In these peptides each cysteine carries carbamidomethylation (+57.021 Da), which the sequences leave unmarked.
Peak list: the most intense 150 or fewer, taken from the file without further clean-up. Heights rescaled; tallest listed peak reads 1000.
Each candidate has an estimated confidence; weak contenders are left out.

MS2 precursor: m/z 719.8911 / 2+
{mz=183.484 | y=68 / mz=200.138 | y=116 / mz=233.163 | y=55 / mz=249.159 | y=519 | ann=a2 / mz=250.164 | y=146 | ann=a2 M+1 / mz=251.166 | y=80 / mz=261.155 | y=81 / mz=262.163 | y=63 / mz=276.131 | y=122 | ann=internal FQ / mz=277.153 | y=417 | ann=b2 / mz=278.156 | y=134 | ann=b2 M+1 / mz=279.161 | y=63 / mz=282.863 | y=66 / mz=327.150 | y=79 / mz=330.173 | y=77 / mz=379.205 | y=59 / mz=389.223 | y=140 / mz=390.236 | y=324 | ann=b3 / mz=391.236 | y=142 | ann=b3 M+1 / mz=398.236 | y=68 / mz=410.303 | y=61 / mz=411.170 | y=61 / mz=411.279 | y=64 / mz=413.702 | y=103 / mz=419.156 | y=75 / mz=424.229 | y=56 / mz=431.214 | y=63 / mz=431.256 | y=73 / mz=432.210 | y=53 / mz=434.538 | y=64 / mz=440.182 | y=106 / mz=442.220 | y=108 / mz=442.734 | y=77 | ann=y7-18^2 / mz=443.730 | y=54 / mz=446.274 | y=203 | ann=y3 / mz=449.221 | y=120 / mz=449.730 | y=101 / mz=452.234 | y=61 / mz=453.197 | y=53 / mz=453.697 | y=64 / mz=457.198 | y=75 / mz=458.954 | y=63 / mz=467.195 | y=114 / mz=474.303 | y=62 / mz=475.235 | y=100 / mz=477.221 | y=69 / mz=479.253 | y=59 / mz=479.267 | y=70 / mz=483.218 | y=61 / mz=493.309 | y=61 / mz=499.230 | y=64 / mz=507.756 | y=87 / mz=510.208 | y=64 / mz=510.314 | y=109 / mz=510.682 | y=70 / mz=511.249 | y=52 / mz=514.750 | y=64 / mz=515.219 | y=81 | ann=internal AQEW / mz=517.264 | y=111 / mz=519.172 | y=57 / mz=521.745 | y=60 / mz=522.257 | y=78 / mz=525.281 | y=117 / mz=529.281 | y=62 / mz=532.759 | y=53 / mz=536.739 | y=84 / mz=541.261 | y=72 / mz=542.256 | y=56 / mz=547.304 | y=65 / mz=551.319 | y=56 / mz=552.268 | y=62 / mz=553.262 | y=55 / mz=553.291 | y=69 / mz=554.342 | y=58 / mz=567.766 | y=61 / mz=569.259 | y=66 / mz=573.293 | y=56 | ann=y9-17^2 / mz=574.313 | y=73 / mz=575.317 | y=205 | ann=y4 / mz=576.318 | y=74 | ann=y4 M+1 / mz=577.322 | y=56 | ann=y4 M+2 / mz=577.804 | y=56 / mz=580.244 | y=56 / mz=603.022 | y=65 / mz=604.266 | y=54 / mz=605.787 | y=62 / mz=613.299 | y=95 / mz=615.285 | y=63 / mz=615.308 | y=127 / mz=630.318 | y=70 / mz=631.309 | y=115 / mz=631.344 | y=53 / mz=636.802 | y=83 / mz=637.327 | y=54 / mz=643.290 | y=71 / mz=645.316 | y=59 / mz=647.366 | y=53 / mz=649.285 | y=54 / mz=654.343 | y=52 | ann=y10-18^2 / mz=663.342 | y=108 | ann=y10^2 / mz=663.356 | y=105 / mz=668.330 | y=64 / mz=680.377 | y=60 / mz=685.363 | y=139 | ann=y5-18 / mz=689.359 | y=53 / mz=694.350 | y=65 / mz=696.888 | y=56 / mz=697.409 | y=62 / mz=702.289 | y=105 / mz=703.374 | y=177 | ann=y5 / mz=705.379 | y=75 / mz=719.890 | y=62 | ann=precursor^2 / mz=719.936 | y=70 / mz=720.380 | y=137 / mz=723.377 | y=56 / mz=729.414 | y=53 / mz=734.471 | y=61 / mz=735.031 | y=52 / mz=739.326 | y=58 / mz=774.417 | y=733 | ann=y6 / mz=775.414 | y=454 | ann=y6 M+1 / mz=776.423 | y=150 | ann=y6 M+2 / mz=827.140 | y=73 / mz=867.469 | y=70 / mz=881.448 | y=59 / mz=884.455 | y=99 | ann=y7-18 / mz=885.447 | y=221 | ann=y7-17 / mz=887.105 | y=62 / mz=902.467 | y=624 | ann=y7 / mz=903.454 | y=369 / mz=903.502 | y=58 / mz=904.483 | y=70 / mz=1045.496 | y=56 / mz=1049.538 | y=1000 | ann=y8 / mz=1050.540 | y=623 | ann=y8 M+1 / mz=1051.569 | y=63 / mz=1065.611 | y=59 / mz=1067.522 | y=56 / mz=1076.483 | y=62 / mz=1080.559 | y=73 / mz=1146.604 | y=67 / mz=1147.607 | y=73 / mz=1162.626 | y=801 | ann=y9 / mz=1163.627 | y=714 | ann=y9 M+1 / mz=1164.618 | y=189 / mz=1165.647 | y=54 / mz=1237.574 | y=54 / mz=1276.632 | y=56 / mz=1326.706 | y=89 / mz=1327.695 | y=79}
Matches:
1) LYLFQAQEWLK (99%)
Modifications: none
Formula: C71H103N15O17
Mass error: +1.4 ppm
Matched intensity: 48%
Bonds covered: 8 of 10
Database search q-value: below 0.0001
Species: Homo sapiens
Observed mass: 1437.768 Da
Order not fixed by the main ion series: W9-K11

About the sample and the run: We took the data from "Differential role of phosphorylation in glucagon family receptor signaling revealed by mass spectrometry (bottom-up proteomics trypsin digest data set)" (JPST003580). Material from Homo sapiens was analysed. The enzyme used for digestion was trypsin.